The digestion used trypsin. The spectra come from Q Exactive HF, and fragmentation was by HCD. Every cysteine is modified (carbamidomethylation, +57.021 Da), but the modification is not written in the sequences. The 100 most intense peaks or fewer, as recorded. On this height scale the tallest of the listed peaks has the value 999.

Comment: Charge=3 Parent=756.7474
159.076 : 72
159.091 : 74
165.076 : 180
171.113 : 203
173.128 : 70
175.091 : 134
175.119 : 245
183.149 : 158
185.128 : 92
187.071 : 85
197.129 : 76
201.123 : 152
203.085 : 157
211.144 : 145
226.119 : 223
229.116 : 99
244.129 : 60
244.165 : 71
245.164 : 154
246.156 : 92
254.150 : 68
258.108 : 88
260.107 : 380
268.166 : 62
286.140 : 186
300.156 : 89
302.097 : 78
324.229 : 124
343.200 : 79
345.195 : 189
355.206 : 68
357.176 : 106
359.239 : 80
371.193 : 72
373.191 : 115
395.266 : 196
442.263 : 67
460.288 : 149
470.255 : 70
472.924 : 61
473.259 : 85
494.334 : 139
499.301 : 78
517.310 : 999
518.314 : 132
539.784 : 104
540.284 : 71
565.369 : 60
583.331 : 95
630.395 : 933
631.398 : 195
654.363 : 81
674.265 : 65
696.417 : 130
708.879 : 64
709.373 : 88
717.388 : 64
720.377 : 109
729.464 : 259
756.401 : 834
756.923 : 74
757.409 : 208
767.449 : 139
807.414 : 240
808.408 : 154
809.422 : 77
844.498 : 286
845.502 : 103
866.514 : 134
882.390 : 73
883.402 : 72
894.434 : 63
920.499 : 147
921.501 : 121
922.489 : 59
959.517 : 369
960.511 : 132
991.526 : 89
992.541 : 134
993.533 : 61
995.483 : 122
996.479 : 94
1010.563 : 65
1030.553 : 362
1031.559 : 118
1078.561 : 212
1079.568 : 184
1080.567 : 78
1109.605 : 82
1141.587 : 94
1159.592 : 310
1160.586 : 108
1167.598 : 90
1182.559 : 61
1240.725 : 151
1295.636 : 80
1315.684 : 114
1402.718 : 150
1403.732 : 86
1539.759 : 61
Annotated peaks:
  159.076 GT internal
  171.113 GL internal
  175.091 a2
  175.119 y1
  183.149 LP-CO internal
  185.128 LA internal
  187.071 AD internal
  201.123 VE-CO internal
  203.085 b2
  211.144 LP internal
  226.119 VSG-H2O internal
  229.116 VE internal
  244.129 VSG internal
  246.156 y2
  260.107 b3
  268.166 GLP internal
  286.140 GVE internal
  300.156 VEA internal
  302.097 ADD internal
  324.229 LPL internal
  343.200 VSGV internal
  345.195 a4
  357.176 GVEA internal
  359.239 y3
  373.191 b4
  395.266 PLLA internal
  460.288 y4
  494.334 PLLAV internal
  499.301 y5-H2O
  517.310 y5
  518.314 y5 isotope
  583.331 b6
  630.395 y6
  631.398 y6 isotope
  696.417 b7
  729.464 y7
  767.449 b8
  844.498 y8
  845.502 y8 isotope
  866.514 b9
  959.517 y9
  1010.563 b11
  1030.553 y10
  1031.559 y10 isotope
  1141.587 y11-H2O
  1159.592 y11
  1160.586 y11 isotope
  1315.684 y13
  1402.718 y14
  1403.732 y14 isotope
  1539.759 b16
Ranking:
1. AMGLPLLAVSGVEADDVIGTLAR - 0.99
Modifications: none
Precursor mass error: +0.4 ppm
Bond coverage: 20 of 22
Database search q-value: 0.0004
Precursor neutral mass: 2267.220 Da
Order taken from the database: A1-M2, P5-L6